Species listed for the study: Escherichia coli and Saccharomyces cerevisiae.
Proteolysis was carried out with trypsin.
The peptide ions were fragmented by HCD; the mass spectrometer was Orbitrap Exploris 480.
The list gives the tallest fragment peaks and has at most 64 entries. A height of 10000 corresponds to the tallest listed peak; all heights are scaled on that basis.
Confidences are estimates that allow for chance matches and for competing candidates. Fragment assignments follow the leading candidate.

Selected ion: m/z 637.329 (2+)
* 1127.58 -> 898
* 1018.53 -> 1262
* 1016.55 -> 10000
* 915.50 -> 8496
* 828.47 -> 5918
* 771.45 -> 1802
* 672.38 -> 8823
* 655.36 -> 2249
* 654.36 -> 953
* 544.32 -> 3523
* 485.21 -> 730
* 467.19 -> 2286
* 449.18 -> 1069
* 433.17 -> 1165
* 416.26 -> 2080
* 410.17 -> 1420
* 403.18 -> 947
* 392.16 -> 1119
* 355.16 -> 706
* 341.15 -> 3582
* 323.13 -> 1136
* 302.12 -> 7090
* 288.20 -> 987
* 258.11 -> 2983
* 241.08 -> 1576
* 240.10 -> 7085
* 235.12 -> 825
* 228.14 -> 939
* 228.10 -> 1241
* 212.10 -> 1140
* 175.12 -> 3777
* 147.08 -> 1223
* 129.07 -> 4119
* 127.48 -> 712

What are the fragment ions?
* 175.12 = y1
* 288.20 = y2
* 416.26 = y3
* 544.32 = y4
* 672.38 = y5
* 771.45 = y6
* 828.47 = y7
* 915.50 = y8
* 1016.55 = y9
* 258.11 = b2
* 655.36 = y5-NH3
* 1127.58 = y10-NH3
* 240.10 = b2-H2O
* 241.08 = b2-NH3
* 341.15 = b3-H2O
* 228.14 = int. VQ

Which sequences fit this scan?
EQTSGVQQQIR, 99%

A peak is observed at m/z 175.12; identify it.
m/z 175.12 = y1; the last residue (R), charge 1+.

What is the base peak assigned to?
Assignment for m/z 1016.55: y9, i.e. the last 9 residues (TSGVQQQIR), charge 1+.

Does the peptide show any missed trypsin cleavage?
Count: 0.